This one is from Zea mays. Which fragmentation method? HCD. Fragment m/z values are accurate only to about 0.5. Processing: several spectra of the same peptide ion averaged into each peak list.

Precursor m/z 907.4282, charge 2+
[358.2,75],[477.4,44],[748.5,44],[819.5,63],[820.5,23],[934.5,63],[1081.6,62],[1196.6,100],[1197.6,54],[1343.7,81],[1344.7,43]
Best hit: ELDLFDFDAAAEVSGSK (0.99)
Molecular formula: C80H120N18O30
Monoisotopic mass: 1812.8418 Da
Share of listed intensity explained: 100%
Bonds covered: 8 of 16
Residues whose order the peaks leave open: E1-D3, A10-E12, V13-K17
Assigned peaks: b3 (358.2) | y5 (477.4) | y8 (748.5) | y9 (819.5) | y9 iso1 (820.5) | y10 (934.5) | y11 (1081.6) | y12 (1196.6) | y12 iso1 (1197.6) | y13 (1343.7) | y13 iso1 (1344.7)